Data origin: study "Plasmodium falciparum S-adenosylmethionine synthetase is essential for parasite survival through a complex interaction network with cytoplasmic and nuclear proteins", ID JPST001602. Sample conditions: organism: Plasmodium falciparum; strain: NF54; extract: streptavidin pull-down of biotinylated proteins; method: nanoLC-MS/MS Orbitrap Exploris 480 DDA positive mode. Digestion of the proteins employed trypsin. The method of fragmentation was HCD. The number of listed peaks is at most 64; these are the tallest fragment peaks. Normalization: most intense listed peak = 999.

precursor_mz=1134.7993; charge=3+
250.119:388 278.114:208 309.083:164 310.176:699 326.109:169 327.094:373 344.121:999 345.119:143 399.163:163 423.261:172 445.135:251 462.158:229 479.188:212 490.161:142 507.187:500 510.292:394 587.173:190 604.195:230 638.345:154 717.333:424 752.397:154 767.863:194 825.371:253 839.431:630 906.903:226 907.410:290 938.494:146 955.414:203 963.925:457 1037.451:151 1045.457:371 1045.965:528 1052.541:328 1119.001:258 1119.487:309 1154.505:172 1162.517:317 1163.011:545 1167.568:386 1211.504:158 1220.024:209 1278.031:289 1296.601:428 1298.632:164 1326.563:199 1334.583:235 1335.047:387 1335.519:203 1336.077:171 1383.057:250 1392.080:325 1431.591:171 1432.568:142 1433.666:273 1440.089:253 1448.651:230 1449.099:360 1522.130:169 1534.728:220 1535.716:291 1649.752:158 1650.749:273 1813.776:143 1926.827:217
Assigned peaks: 344.12 b3+; 310.18 y2+; 839.43 y7+; 1163.01 y19++ isotope; 1045.97 y17++ isotope; 507.19 b4+; 963.93 y16++; 1296.60 y11+; 717.33 y12++; 510.29 y4+; 250.12 internal-NY-CO; 1167.57 y10+; 327.09 b3-NH3+; 1045.46 y17++; 1052.54 y9+; 1162.52 y19++; 907.41 y15++ isotope; 1433.67 y12+; 1650.75 y14+ isotope; 1119.00 y18++; 1440.09 y24-NH3++; 825.37 y14++; 1383.06 y23-NH3++; 1334.58 y22++; 604.20 b5-NH3+; 906.90 y15++; 1534.73 y13+; 1926.83 y16+; 479.19 a4+; 1220.02 y20++; 278.11 internal-NY; 955.41 y16-NH3++; 767.86 y13++; 423.26 y3+; 326.11 b3-H2O+; 1649.75 y14+; 1211.50 y20-NH3++; 752.40 y6+; 638.35 y5+; 938.49 y8+; 490.16 b4-NH3+
First choice: DNNYNNNDDSFYNYDTHEDNVSNQSIYK (0.99)
Modified residues: none | Calculated monoisotopic mass: 3401.3617 Da | Bond coverage: 22 of 27 | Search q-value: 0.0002 | Measured neutral mass: 3401.376 Da | Order taken from the database: D1-N3, N7-D8, Y27-K28